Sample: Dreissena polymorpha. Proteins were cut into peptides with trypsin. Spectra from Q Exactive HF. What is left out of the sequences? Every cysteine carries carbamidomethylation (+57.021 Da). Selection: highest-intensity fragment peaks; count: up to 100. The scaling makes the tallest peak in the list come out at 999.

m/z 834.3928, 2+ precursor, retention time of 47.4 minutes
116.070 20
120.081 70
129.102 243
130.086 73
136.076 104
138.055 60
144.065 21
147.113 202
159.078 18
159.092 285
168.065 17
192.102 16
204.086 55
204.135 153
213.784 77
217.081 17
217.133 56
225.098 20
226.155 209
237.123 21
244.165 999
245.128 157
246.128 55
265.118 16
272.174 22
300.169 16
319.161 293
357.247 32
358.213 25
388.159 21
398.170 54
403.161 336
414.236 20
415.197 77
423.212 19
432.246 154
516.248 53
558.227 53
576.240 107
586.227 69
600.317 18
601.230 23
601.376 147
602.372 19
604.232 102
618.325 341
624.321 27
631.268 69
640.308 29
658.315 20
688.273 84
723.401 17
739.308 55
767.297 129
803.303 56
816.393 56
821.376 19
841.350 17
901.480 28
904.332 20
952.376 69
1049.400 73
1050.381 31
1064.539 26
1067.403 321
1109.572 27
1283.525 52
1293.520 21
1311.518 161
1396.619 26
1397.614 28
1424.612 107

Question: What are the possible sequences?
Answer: {"YTDSHYGQDPFIPK": "99%"}

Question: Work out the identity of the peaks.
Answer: 147.11: y1 +K; 244.17: y2 +P; 357.25: y3 +I; 601.38: y5 +PF; 901.48: y8 +GQD; 1064.54: y9 +Y; 265.12: b2 +YT; 604.23: b5 +DSH; 767.30: b6 +Y; 952.38: b8 +GQ; 1067.40: b9 +D; 1311.52: b11 +PF; 1424.61: b12 +I; 129.10: y1-H2O; 130.09: y1-NH3; 226.16: y2-H2O; 586.23: b5-H2O; 1049.40: b9-H2O; 1050.38: b9-NH3; 1293.52: b11-H2O; 237.12: a2; 576.24: a5; 739.31: a6; 1283.53: a11; 1396.62: a12; 217.08: internal TD; 217.13: internal PF-CO; 225.10: internal SH; 245.13: internal PF; 358.21: internal PFI; 388.16: internal SHY; 120.08: imm(F); 136.08: imm(Y); 1397.61: a12 iso1

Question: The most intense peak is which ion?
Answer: That peak, m/z 244.165, is y2: the last 2 residues (PK), charge 1+.

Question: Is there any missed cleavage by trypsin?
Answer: None were missed.